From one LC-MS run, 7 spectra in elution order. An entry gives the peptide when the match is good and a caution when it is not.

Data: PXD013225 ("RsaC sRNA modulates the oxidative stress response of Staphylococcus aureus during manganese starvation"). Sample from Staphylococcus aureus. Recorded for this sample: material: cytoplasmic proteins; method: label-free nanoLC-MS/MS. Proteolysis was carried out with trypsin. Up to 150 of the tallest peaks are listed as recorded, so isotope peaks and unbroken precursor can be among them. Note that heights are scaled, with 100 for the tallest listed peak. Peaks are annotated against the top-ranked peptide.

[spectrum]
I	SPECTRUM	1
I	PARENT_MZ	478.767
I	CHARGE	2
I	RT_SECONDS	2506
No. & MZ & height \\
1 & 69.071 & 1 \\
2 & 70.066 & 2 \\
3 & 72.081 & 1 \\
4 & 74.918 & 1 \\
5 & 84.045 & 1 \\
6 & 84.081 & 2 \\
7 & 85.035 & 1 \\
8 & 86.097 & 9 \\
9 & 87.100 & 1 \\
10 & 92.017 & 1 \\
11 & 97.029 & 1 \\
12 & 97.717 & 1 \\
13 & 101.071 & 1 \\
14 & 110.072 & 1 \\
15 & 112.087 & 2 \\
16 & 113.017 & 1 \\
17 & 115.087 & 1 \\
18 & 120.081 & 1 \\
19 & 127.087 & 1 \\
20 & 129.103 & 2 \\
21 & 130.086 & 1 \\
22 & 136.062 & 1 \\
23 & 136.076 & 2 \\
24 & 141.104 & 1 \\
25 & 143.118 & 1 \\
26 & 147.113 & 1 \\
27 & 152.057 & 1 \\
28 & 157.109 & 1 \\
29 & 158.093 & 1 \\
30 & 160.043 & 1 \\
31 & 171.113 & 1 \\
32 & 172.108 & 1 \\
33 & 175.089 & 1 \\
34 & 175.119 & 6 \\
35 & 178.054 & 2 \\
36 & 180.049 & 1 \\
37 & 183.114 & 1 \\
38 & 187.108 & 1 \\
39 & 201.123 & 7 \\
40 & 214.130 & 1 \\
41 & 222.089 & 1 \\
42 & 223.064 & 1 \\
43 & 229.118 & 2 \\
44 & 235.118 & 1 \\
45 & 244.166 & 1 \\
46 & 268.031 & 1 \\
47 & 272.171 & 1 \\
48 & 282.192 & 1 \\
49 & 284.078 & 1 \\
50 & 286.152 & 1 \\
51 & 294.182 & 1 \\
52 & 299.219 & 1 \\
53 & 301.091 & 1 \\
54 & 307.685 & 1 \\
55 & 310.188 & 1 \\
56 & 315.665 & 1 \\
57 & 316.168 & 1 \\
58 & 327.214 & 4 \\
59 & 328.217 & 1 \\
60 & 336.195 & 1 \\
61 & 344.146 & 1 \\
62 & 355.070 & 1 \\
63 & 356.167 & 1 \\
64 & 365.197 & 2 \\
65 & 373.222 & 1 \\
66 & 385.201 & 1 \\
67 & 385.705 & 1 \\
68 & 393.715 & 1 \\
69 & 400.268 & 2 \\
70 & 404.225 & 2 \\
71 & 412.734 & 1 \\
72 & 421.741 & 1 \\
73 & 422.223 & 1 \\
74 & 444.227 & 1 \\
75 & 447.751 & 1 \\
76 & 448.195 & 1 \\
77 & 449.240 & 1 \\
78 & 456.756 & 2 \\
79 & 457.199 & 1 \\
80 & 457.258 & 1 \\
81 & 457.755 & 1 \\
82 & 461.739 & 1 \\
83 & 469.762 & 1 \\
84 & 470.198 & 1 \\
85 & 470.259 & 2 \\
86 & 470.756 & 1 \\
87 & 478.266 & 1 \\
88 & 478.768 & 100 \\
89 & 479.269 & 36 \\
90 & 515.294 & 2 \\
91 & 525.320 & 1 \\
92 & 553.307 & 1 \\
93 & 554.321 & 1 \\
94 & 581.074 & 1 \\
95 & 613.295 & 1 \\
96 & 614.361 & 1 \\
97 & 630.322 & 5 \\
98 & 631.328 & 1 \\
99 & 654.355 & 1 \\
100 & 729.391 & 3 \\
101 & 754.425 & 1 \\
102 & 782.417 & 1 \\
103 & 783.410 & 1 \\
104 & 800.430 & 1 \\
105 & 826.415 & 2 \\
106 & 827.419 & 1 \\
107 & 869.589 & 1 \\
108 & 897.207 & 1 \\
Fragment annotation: 175.119 y1 +R; 404.225 y3 +TQ; 630.322 y5 +PE; 315.665 y5^2; 393.715 y6^2 +R; 422.223 y7^2 +G; 171.113 b2 +IG; 327.214 b3 +R; 553.307 b5 +PE; 654.355 b6 +T; 782.417 b7 +Q; 157.109 y1-H2O; 158.093 y1-NH3; 286.152 y2-NH3; 613.295 y5-NH3; 385.201 y6-NH3^2; 826.415 y7-NH3; 310.188 b3-NH3; 143.118 a2; 299.219 a3; 754.425 a7; 469.762 prec-H2O^2; 470.259 prec-NH3^2; 478.768 prec^2; 214.130 int(GR); 70.066 imm P; 84.045 imm E-H2O; 86.097 imm L/I; 101.071 imm Q; 112.087 imm R-NH3; 87.100 imm L/I+i; 316.168 y5^2+i; 328.217 b3+i; 385.705 y6-NH3^2+i; 470.756 prec-NH3^2+i; 479.269 prec^2+i; 631.328 y5+i; 827.419 y7-NH3+i
Putative peptide: IGRPETQR, 0.99
PTMs: none; Molecular formula: C39H69N15O13

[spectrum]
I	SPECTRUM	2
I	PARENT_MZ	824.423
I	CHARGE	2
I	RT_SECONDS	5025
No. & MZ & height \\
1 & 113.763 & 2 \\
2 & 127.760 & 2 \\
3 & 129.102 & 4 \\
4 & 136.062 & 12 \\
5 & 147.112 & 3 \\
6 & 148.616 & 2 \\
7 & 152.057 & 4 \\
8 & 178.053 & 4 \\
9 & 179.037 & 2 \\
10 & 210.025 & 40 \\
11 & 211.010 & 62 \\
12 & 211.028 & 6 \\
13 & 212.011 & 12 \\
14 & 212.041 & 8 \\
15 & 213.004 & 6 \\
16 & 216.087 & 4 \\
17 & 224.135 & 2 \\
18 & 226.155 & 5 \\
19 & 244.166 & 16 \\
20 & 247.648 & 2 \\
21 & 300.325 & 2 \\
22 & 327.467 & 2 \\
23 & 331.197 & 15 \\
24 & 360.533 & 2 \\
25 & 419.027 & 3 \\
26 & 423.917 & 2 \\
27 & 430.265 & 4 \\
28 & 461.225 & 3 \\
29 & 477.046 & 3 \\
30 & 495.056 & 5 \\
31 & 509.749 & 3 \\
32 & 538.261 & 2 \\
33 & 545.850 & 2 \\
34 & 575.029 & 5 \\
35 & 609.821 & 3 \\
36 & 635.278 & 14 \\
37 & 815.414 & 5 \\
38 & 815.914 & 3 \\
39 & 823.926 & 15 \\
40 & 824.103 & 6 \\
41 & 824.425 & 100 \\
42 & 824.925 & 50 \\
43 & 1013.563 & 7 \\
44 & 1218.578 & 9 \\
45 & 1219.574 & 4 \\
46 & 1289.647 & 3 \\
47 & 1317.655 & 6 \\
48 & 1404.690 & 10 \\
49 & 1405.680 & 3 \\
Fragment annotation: 147.112 y1 +K; 244.166 y2 +P; 331.197 y3 +S; 430.265 y4 +V; 1013.563 y10; 635.278 b5; 509.749 b9^2; 1218.578 b11 +AE; 1317.655 b12 +V; 1404.690 b13 +S; 129.102 y1-H2O; 226.155 y2-H2O; 1289.647 a12; 815.414 prec-H2O^2; 824.425 prec^2; 815.914 prec-H2O^2+i; 824.925 prec^2+i; 1219.574 b11+i
Putative peptide: YAREN(deam)GVNLAEVSPK, 0.85
PTMs: deamidation on N5; Molecular formula: C71H114N20O25

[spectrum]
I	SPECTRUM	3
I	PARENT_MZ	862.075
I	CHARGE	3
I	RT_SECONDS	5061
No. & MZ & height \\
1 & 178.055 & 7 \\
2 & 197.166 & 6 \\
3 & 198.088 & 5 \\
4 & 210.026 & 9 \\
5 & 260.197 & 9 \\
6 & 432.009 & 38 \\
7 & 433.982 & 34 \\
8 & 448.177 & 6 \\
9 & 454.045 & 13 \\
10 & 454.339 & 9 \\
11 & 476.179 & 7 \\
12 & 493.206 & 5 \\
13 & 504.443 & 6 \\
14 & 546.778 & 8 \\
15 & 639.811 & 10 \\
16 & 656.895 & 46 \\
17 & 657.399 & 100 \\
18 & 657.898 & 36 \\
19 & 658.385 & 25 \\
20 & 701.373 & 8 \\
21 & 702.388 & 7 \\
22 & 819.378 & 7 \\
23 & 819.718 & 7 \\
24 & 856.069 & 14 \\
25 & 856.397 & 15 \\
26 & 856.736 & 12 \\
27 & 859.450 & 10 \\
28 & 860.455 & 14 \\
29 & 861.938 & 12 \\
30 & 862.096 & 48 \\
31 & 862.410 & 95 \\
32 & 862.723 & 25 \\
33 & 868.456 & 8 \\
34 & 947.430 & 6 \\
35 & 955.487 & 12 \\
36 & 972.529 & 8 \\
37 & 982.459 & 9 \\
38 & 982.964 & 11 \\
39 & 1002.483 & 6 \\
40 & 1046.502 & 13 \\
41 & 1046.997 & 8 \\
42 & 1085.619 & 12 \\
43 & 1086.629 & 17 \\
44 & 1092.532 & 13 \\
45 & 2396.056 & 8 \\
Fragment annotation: 868.456 y7; 955.487 y8 +S; 546.778 y9^2 +H; 639.811 y11^2 +AN(deam); 982.459 y18^2; 1046.502 y19^2 +K; 493.206 b5; 198.088 b3-H2O; 476.179 b5-NH3; 856.069 prec-H2O^3; 856.397 prec-H2O^3+i; 856.736 prec-H2O^3+2i; 982.964 y18^2+i; 1046.997 y19^2+i
Putative peptide: GSANYKANNVATDAN(deam)HSYTSRVDK, 0.85
PTMs: deamidation on N15; Molecular formula: C107H166N34O41

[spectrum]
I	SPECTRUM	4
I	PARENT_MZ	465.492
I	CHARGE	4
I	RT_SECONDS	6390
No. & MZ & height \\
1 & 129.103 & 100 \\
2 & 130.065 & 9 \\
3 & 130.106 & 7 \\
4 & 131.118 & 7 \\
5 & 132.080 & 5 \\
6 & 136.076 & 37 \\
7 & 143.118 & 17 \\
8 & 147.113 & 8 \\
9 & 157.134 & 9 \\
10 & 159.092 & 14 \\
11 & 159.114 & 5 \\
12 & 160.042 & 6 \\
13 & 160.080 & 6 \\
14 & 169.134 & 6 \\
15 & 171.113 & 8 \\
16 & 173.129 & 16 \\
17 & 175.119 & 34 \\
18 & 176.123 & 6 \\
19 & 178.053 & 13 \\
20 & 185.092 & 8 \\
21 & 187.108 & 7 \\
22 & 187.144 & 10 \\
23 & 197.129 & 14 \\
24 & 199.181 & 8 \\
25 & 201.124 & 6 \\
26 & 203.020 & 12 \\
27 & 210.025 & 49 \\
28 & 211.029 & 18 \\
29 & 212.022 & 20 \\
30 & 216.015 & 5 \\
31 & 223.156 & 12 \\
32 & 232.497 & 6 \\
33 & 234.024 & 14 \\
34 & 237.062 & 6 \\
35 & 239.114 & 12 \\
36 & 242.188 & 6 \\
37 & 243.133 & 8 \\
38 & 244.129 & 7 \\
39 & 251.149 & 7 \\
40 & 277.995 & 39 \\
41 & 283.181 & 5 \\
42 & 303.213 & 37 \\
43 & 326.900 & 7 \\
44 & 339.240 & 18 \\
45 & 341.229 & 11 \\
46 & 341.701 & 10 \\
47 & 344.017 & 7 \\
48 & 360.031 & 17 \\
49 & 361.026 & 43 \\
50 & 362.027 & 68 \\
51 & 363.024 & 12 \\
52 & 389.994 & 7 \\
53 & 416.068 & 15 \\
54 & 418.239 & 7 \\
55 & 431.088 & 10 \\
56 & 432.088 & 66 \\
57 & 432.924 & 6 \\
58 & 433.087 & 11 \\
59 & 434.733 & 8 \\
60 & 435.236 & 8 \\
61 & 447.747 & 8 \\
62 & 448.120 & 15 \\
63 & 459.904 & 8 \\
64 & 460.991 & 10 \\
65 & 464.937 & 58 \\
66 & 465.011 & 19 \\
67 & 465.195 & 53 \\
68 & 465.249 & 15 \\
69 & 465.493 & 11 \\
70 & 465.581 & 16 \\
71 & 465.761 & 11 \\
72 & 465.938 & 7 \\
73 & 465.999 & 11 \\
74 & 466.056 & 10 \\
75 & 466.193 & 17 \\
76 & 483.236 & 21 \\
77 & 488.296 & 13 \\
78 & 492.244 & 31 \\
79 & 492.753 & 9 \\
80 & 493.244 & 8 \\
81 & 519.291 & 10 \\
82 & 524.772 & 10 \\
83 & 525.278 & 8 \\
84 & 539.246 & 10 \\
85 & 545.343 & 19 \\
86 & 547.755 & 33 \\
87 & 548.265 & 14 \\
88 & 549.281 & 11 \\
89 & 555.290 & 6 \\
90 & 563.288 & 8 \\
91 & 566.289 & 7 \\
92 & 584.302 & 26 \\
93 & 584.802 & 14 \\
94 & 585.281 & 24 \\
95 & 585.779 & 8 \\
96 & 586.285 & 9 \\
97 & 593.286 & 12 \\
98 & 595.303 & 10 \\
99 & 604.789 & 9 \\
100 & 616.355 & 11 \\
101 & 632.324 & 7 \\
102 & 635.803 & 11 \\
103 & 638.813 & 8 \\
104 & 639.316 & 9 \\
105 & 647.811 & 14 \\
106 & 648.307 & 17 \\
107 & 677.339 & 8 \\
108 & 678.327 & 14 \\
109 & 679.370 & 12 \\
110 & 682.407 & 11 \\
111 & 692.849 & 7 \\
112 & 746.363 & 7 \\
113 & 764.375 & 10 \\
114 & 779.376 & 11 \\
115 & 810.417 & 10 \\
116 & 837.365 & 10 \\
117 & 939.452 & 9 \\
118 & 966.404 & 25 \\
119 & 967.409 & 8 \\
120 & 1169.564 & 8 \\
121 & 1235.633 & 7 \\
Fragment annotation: 175.119 y1 +R; 545.343 y5; 682.407 y6 +H; 341.701 y6^2; 434.733 y8^2 +GE; 492.244 y9^2 +D; 1169.564 y11 +GE; 585.281 y11^2; 635.803 y12^2 +T; 483.236 y9-H2O^2; 547.755 y10-H2O^2; 548.265 y10-NH3^2; 647.811 b12-H2O^2; 648.307 b12-NH3^2; 176.123 y1+i; 435.236 y8^2+i; 585.779 y11^2+i; 586.285 y11^2+2i
Putative peptide: MTKLLTGEDGEHAVLSR picked at isotope +2, 0.40

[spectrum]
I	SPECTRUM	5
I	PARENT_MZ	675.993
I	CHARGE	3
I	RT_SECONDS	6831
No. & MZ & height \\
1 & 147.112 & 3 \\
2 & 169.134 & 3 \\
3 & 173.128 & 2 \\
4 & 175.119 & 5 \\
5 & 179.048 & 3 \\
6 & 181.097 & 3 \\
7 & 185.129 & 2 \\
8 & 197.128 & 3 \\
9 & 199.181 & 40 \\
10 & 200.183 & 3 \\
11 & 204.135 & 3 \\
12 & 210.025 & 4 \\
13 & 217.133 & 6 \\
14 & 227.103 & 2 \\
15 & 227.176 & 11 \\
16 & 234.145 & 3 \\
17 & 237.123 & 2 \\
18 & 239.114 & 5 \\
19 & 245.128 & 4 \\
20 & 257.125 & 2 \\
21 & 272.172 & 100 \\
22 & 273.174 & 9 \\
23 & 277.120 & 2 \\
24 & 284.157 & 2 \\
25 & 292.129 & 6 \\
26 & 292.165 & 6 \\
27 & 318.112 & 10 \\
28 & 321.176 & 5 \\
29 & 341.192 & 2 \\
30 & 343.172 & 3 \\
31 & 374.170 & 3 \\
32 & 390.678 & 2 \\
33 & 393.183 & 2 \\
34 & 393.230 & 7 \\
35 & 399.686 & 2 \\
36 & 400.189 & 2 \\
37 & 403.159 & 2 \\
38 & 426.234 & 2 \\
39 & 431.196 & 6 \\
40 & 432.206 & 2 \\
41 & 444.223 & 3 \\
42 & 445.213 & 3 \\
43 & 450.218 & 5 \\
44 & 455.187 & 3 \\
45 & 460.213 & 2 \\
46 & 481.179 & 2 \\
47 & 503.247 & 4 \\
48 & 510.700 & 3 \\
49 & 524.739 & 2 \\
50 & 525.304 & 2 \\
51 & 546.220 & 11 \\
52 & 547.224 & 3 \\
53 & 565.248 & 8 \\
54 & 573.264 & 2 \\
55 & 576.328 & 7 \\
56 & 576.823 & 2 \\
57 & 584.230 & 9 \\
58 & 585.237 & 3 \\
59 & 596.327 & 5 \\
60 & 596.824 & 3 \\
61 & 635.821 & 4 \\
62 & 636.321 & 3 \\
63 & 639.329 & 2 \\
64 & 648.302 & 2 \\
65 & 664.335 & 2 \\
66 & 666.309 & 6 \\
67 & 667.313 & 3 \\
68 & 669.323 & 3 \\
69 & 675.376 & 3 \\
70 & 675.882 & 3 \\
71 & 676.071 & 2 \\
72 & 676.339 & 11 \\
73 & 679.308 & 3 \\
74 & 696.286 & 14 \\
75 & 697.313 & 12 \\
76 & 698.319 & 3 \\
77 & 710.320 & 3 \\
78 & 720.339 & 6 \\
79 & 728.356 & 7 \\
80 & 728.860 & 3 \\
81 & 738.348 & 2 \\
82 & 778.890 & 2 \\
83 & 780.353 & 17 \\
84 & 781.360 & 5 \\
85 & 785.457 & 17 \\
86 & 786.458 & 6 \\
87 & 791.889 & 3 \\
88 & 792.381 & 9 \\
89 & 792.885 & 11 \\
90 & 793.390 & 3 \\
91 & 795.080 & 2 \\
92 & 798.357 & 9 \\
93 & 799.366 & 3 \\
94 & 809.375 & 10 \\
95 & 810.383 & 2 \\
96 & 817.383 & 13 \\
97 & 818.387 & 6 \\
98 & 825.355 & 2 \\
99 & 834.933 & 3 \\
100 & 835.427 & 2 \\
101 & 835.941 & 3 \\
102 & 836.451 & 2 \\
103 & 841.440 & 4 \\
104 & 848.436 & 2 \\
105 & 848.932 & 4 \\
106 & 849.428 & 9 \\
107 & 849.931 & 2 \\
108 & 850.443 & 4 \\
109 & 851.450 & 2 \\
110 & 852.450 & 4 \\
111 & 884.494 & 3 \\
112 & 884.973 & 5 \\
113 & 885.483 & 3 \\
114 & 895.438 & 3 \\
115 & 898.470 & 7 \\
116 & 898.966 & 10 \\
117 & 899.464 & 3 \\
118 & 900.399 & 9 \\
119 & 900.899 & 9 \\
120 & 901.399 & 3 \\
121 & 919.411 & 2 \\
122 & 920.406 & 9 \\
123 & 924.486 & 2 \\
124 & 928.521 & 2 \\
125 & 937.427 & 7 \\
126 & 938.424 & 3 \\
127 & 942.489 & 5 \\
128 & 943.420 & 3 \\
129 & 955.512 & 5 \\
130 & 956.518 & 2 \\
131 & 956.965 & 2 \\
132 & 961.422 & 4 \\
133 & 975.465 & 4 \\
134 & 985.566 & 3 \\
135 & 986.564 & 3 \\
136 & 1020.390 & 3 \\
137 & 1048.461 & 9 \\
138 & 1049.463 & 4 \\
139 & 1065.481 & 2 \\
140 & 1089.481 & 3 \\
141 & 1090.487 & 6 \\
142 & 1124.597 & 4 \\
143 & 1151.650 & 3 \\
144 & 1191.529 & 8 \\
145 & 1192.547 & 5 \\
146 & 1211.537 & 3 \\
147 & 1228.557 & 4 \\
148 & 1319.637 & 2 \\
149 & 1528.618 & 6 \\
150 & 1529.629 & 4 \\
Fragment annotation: 175.119 y1 +R; 272.172 y2 +P; 444.223 y4 +GD; 573.264 y5 +E; 720.339 y6 +F; 817.383 y7 +P; 975.465 y9 +GT; 1090.487 y10 +D; 1191.529 y11 +T; 1319.637 y12 +K; 900.399 y16^2; 227.176 b2 +LI; 445.213 b4 +CD; 791.889 b14^2; 1192.547 b11-NH3; 199.181 a2; 318.112 int(CDV); 374.170 int(PFE); 431.196 int(ICDV); 481.179 int(CDVY); 546.220 int(PFEGD); 200.183 a2+i; 273.174 y2+i; 547.224 int(PFEGD)+i; 818.387 y7+i; 900.899 y16^2+i; 901.399 y16^2+2i
Putative peptide: LICDVYKTDGTPFEGDPR, 0.99
PTMs: none; Molecular formula: C89H136N22O30S

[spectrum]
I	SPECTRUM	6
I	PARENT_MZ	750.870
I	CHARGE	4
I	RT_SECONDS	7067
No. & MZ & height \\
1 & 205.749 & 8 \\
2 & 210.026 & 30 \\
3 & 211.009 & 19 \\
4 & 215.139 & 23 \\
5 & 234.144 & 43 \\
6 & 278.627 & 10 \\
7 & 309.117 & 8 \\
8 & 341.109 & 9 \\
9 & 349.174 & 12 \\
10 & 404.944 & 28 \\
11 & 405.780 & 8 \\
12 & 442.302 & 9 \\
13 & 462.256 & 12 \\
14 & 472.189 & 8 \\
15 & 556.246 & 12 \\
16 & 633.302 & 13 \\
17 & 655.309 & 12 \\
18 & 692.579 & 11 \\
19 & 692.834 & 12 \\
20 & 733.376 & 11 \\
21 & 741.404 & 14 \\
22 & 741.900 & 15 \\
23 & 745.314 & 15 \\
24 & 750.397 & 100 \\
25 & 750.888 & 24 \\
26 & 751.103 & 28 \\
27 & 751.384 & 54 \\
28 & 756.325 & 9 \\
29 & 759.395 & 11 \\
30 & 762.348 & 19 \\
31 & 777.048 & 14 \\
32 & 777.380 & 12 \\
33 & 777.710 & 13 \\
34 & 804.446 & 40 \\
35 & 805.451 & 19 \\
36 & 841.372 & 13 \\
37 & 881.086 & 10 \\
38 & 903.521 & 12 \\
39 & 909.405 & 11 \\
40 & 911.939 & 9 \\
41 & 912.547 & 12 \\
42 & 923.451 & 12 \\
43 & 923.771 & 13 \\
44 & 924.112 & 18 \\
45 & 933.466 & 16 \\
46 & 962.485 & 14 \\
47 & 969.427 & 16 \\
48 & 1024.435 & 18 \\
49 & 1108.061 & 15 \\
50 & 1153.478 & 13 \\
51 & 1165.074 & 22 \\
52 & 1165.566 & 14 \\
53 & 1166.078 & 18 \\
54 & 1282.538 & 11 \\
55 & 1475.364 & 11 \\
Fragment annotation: 234.144 y2 +SK; 349.174 y3 +D; 462.256 y4 +L; 804.446 y8; 903.521 y9 +V; 1165.074 y21^2; 777.048 y21^3; 215.139 b2 +TL; 777.380 y21^3+i; 777.710 y21^3+2i; 805.451 y8+i; 1165.566 y21^2+i; 1166.078 y21^2+2i
Putative peptide: TLQNDVDN(deam)GSFYKNKDQQVGATILDSK picked at isotope +1, 0.40 / TLQNDVDNGSFYKN(deam)KDQQVGATILDSK picked at isotope +1, 0.30 / TLQNDVDNGSFYKNKDQQ(deam)VGATILDSK picked at isotope +1, 0.10 / TLQNDVDNGSFYKNKDQ(deam)QVGATILDSK picked at isotope +1, 0.10

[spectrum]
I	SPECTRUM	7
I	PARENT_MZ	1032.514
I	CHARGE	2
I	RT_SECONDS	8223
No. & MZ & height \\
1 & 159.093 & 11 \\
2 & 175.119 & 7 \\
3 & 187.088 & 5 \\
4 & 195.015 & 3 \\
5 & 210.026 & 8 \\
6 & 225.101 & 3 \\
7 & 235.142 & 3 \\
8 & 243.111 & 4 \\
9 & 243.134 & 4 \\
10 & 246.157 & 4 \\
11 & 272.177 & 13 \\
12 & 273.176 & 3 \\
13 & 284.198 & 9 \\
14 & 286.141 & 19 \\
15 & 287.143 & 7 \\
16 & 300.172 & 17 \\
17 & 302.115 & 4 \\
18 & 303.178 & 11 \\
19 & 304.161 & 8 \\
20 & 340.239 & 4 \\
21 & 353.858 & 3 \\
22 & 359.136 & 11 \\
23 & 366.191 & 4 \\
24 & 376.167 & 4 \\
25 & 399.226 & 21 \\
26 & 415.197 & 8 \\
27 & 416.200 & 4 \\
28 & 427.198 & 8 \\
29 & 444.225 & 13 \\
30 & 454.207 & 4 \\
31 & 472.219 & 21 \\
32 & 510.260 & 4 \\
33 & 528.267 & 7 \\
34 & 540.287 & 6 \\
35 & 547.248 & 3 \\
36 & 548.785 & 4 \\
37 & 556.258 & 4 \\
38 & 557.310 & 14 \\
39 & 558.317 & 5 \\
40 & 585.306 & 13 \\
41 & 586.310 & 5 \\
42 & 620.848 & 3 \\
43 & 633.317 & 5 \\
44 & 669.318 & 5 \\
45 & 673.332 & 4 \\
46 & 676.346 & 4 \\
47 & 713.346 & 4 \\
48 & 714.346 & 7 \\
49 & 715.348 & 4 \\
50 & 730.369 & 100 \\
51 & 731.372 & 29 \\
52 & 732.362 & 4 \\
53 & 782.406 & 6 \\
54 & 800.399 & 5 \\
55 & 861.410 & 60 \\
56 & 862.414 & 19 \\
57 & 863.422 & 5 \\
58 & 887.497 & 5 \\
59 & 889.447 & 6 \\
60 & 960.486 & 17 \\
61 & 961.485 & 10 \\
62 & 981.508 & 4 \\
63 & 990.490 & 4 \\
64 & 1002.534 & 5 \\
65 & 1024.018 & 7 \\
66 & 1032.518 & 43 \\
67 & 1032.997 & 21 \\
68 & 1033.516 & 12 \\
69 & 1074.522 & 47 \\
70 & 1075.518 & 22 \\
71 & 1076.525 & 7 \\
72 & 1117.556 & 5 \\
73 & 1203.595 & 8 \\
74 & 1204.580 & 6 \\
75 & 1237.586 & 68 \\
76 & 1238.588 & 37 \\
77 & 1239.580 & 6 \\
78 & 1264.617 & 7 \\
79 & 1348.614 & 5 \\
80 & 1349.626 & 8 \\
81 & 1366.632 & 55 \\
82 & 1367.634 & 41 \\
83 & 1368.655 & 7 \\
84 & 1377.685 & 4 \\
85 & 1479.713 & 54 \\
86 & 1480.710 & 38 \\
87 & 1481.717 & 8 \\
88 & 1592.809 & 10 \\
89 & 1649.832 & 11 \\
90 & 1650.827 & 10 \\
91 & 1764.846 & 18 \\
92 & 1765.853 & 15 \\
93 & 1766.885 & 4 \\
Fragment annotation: 175.119 y1 +R; 246.157 y2 +A; 303.178 y3 +G; 633.317 y6 +C(cam)GL; 730.369 y7 +P; 861.410 y8 +M; 960.486 y9 +V; 1074.522 y10 +N; 1237.586 y11 +Y; 1366.632 y12 +E; 1479.713 y13 +L; 1592.809 y14 +L; 1649.832 y15 +G; 1764.846 y16 +D; 300.172 b2 +IW; 415.197 b3 +D; 472.219 b4 +G; 585.306 b5 +L; 990.490 b8 +LEY; 1203.595 b10 +NV; 713.346 y7-NH3; 1348.614 y12-H2O; 454.207 b4-H2O; 272.177 a2; 444.225 a4; 557.310 a5; 243.134 int(LE); 284.198 int(GLL); 286.141 int(DGL); 302.115 int(WD); 359.136 int(WDG); 399.226 int(DGLL); 556.258 int(PC(cam)GLGA); 159.093 imm W; 287.143 int(DGL)+i; 416.200 b3+i; 558.317 a5+i; 586.310 b5+i; 731.372 y7+i; 862.414 y8+i; 863.422 y8+2i; 961.485 y9+i; 1075.518 y10+i; 1076.525 y10+2i; 1238.588 y11+i; 1349.626 y12-H2O+i; 1367.634 y12+i; 1480.710 y13+i; 1481.717 y13+2i; 1650.827 y15+i; 1765.853 y16+i
Putative peptide: IWDGLLEYNVMPC(cam)GLGAR, 0.90
PTMs: carbamidomethylation on C13; Molecular formula: C92H142N24O26S2